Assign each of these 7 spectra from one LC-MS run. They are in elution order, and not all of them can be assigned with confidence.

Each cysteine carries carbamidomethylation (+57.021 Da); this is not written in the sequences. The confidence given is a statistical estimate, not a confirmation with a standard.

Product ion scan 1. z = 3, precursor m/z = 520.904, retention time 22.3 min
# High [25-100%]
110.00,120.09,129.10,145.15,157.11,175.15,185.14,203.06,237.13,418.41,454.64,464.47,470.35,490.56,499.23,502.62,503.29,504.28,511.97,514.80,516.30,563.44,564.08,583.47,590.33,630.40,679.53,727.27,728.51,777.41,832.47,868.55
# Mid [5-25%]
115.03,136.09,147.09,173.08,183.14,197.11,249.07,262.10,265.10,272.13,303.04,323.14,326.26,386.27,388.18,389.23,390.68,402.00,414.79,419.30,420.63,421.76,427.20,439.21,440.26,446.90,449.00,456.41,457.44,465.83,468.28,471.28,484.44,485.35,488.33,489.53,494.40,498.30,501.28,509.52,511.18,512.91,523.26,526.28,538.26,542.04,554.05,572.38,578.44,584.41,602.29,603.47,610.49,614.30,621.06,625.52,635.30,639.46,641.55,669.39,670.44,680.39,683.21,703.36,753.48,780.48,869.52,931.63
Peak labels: 110.00 = imm. H, 157.11 = y(1)-H2O, 175.15 = y(1), 185.14 = b(2)-H2O, 203.06 = b(2), 262.10 = y(2) or a(3), 272.13 = b(3)-H2O, 418.41 = y(4), 578.44 = y(11)²⁺, 590.33 = y(6), 679.53 = y(13)²⁺, 703.36 = y(7), 832.47 = y(8), 931.63 = y(9)
Best hit: SDSDSHVELGDGVSR via the M+1 peak
Assignment confidence: 99%
Source protein: Methyltransferase (TGME49_272210, S8F4X6)
Location: 664-678
Order not shown by the fragments: S1-D2, S3-D4, S5-H6, G10-D11, G12-S14

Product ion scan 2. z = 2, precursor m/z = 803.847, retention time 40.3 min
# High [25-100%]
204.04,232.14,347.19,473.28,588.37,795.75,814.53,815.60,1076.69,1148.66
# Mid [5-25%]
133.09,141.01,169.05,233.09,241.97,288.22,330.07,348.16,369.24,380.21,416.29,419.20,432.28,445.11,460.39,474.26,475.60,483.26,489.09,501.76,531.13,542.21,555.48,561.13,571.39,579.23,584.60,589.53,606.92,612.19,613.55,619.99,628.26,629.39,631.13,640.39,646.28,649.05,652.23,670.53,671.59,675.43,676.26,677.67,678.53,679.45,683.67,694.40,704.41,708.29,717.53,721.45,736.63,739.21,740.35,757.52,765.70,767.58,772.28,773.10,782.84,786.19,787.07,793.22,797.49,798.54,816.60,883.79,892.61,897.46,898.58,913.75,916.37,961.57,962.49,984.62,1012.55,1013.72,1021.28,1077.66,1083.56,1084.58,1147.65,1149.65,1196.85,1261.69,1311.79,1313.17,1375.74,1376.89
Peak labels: 133.09 = a(1), 232.14 = b(2), 347.19 = b(3), 432.28 = a(4), 460.39 = b(4), 473.28 = y(4), 474.26 = y(4) isotope, 571.39 = y(5)-NH3, 588.37 = y(5), 628.26 = b(6)-H2O, 631.13 = y(11)²⁺, 646.28 = b(6), 717.53 = y(6), 797.49 = y(7)-NH3, 814.53 = y(7), 815.60 = y(7) isotope, 961.57 = y(8), 962.49 = y(8) isotope, 1076.69 = y(9), 1077.66 = y(9) isotope, 1147.65 = y(10), 1375.74 = y(12)
Best hit: CADLADM(ox)PEN(deam)NRLA
Assignment confidence: 80%
Not ruled out: CADLADM(ox)PENN(deam)RLA [15%]
Source protein: Transmembrane protein (TGME49_277920, A0A125YJC5)
Location: 77-90

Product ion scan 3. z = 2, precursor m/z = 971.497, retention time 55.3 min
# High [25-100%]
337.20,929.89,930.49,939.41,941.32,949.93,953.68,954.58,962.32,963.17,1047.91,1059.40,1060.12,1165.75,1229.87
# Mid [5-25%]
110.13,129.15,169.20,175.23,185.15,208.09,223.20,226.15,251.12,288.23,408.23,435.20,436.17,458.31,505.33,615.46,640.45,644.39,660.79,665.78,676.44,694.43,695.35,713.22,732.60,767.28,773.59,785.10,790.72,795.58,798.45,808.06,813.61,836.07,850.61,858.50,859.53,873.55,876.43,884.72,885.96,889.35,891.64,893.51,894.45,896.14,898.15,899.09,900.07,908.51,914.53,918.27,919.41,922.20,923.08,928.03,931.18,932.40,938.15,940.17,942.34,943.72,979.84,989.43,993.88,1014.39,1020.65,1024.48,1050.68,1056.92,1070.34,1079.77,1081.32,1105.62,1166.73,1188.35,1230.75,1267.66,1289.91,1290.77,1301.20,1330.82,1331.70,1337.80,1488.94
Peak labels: 175.23 = y(1), 208.09 = b(2)-H2O, 226.15 = b(2), 288.23 = y(2), 337.20 = b(3)-NH3, 435.20 = y(3) or b(4)-H2O, 436.17 = b(4)-NH3, 615.46 = y(10)²⁺, 694.43 = b(7)-H2O, 858.50 = y(7)-H2O or y(15)²⁺, 876.43 = y(7), 919.41 = b(9)-H2O, 962.32 = parent-H2O²⁺, 1330.82 = y(11), 1488.94 = y(13) or b(14)-H2O
Best hit: QPQVSATPQQQALEM(ox)LR via the M+1 peak
Assignment confidence: 99%
Source protein: Uncharacterized protein (TGME49_217480, A0A125YJJ2)
Location: 1264-1280
Order not shown by the fragments: Q1-P2, Q3-A6, P8-Q10, Q11-M15

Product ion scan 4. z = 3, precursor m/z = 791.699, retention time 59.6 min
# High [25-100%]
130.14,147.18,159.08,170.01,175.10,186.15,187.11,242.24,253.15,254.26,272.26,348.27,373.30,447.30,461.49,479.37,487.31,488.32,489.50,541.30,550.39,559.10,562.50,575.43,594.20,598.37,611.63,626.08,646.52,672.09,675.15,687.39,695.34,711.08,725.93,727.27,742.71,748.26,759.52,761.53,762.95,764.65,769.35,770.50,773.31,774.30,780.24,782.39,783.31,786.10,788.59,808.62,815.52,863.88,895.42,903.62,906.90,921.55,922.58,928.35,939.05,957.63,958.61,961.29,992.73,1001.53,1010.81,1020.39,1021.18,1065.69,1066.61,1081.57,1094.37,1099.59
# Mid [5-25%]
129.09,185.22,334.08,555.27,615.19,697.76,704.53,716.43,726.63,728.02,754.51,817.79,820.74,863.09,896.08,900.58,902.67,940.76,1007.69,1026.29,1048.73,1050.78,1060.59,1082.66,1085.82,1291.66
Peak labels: 129.09 = y(1)-H2O, 147.18 = y(1), 159.08 = imm. W, 186.15 = y(2)-H2O, 187.11 = y(2)-NH3, 334.08 = b(2), 348.27 = y(4), 447.30 = y(5), 541.30 = y(10)²⁺, 594.20 = y(6), 598.37 = y(11)²⁺, 646.52 = b(10)²⁺, 695.34 = y(7), 726.63 = b(11)²⁺, 921.55 = y(9), 922.58 = y(9) isotope, 1007.69 = b(7), 1020.39 = y(18)²⁺, 1081.57 = y(10), 1082.66 = y(10) isotope, 1291.66 = b(10)
Best hit: WM(ox)EQRPYGLNCPETFVGSGK via the M+1 peak
Assignment confidence: 98%
Source protein: Chitinase-like protein CLP1 (CLP1, A0A125YKR8)
Location: 250-269
Order not shown by the fragments: W1-M2, E3-Y7, G8-L9, P12-E13, G17-G19

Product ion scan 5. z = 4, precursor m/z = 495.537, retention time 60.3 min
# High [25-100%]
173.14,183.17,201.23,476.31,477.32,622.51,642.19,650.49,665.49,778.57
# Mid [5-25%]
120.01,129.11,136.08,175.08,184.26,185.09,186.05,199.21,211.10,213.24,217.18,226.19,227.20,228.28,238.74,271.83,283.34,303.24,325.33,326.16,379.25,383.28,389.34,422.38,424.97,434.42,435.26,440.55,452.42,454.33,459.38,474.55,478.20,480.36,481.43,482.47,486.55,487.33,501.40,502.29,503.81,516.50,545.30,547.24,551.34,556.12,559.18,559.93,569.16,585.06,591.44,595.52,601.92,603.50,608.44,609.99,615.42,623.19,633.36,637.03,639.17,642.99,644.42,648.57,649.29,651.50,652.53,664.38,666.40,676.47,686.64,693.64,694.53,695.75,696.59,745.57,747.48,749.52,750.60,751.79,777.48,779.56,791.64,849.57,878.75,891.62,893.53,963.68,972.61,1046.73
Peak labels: 120.01 = imm. F, 175.08 = y(1), 199.21 = a(2), 379.25 = y(3), 383.28 = b(3), 459.38 = y(4)-NH3, 476.31 = y(4), 477.32 = y(4) isotope, 480.36 = b(4), 503.81 = b(9)²⁺, 591.44 = y(5), 608.44 = y(11)²⁺, 622.51 = y(17)³⁺, 650.49 = b(6), 651.50 = b(6) isotope, 693.64 = y(13)²⁺, 747.48 = y(7), 878.75 = b(8), 893.53 = b(17)-H2O²⁺, 972.61 = y(9)
Best hit: LLRPLGLDKPQVGDPGFR via the M+1 peak
Assignment confidence: 99%
Source protein: Yos1 family protein (TGME49_288900, S8G838)
Location: 102-119
Order not shown by the fragments: L2-R3, P10-Q11, V12-G13, G16-F17

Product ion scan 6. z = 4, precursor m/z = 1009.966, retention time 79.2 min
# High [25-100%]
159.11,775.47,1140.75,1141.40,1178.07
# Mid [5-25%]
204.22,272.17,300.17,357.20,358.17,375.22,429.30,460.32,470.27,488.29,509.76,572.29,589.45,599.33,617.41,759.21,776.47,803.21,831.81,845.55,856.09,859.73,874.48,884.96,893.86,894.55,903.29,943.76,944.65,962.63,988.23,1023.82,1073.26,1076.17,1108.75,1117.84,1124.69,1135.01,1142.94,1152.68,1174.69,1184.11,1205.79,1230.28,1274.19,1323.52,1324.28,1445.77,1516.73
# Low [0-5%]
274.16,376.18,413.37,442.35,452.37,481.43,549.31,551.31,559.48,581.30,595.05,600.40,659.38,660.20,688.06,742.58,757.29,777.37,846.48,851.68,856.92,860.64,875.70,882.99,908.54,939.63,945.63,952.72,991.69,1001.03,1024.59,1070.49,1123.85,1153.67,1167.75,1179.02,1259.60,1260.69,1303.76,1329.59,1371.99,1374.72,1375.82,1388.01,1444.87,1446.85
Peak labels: 159.11 = imm. W, 204.22 = y(2), 357.20 = b(3)-H2O, 375.22 = b(3), 376.18 = b(3) isotope, 488.29 = b(4), 549.31 = y(5), 599.33 = b(5)-H2O, 600.40 = b(5)-H2O isotope, 617.41 = b(5), 775.47 = y(7), 776.47 = y(7) isotope, 874.48 = y(8), 903.29 = b(17)²⁺, 939.63 = b(8), 1140.75 = y(33)³⁺, 1174.69 = y(10), 1230.28 = y(24)²⁺, 1260.69 = b(24)²⁺, 1303.76 = y(11), 1323.52 = b(26)-NH3²⁺, 1374.72 = y(12), 1375.82 = y(12) isotope, 1445.77 = y(13), 1446.85 = y(13) isotope, 1516.73 = y(14)
Best hit: TSWLEPPQEVESGHGVAEGDDLSVAAAEYHVPETEDGK via the M+1 peak
Assignment confidence: 99%
Source protein: Uncharacterized protein (TGME49_245640, A0A125YPZ5)
Location: 190-227
Order not shown by the fragments: T1-W3, P6-Q8, E9-H14, G15-A17, E18-V24, Y29-H30, P32-E33, T34-D36, G37-K38

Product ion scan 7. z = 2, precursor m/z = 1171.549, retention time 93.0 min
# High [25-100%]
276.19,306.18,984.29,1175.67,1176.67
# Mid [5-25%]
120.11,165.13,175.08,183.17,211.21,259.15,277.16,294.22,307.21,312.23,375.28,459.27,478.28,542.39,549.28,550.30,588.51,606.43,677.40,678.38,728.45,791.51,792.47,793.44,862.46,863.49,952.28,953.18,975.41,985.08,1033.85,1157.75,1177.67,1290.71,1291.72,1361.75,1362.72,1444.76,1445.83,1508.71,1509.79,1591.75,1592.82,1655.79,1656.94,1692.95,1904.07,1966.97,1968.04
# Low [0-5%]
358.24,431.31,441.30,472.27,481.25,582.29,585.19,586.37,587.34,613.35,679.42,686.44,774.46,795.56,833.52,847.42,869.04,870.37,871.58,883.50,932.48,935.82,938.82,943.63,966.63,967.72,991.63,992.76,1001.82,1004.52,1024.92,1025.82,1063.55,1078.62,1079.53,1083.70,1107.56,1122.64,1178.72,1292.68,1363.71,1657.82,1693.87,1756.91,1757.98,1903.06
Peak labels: 175.08 = y(1), 259.15 = b(2)-NH3, 276.19 = b(2), 306.18 = y(2), 358.24 = b(3)-NH3, 375.28 = b(3), 472.27 = b(4), 478.28 = y(4), 549.28 = y(5), 550.30 = y(5) isotope, 588.51 = y(11)²⁺, 678.38 = y(6), 679.42 = y(6) isotope, 686.44 = b(6), 774.46 = y(7)-NH3, 791.51 = y(7), 833.52 = b(7), 862.46 = y(8), 863.49 = y(8) isotope, 984.29 = y(18)²⁺, 991.63 = y(9), 1078.62 = y(10), 1175.67 = y(11), 1176.67 = y(11) isotope, 1290.71 = y(12), 1291.72 = y(12) isotope, 1361.75 = y(13), 1362.72 = y(13) isotope, 1508.71 = y(14), 1509.79 = y(14) isotope, 1655.79 = y(15), 1656.94 = y(15) isotope, 1756.91 = y(16), 1757.98 = y(16) isotope, 1903.06 = b(18)-H2O, 1966.97 = y(18), 1968.04 = y(18) isotope
Best hit: FQVPLTFM(ox)ADPSEALEAGDMR via the M+1 peak
Assignment confidence: 99%
Source protein: Endonuclease/exonuclease/phosphatase family protein (TGME49_293190, A0A125YFF2)
Location: 638-658
Order not shown by the fragments: F1-Q2, G18-D19

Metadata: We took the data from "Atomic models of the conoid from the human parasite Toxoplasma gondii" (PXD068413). The specimen is from Toxoplasma gondii. Proteins were digested with trypsin. The spectra were recorded on Orbitrap Eclipse. Fragment tolerance: 0.5 m/z.